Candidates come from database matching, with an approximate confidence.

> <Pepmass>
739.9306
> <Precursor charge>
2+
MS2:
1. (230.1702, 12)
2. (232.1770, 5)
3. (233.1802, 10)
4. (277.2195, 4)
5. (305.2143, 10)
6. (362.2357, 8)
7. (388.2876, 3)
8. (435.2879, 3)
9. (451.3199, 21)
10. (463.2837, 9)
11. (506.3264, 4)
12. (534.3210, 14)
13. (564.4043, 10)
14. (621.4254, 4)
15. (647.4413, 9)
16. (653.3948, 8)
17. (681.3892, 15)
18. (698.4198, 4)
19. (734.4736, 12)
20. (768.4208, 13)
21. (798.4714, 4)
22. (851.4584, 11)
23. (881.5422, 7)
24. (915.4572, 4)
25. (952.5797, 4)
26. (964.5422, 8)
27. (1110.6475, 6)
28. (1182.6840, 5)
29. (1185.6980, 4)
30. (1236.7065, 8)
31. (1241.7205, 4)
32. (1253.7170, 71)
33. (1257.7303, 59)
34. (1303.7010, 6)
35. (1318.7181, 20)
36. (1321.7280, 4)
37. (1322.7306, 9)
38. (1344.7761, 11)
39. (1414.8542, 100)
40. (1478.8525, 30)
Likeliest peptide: [+304.2071]-GTAFSM[+15.9949]LK[+304.2071]
Confidence: 99%
Modifications: a TMTpro tag on the N-terminus, oxidation on M6 and a TMTpro tag on K8
Monoisotopic mass: 1477.8460 Da
Precursor mass error: +0.4 ppm
Intensity explained: 37%
Cleavages seen: 7 of 7
Peaks accounted for:
intact tag	305.21
b1+	362.24
a2+	435.29
y1+	451.32
b2+	463.28
a3+	506.33
b3+	534.32
y2+	564.40
y3-CH4SO+	647.44
a4+	653.39
b4+	681.39
y4-CH4SO+	734.47
b5+	768.42
y4+	798.47
b6-CH4SO+	851.46
y5-CH4SO+	881.54
b6+	915.46
y6-CH4SO+	952.58
b7-CH4SO+	964.54
precursor+	1478.85

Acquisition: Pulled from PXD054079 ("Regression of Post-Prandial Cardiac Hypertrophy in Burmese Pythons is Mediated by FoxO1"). Biological source: Python bivittatus. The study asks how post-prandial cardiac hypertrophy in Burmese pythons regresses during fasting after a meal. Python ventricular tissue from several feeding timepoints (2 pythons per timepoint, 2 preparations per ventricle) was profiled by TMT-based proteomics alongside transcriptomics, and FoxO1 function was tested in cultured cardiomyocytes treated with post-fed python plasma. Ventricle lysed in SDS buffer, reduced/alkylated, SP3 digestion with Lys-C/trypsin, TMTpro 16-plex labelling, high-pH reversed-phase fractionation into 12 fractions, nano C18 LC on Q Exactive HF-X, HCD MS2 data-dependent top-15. Conditions of this sample: material: heart ventricle tissue; mixed: pooled feeding timepoints (TMT multiplex). Proteolytic enzyme: trypsin. The instrument used was Q Exactive HF-X. Multiply charged fragments may be listed at their singly charged m/z, since the data were charge-deconvoluted.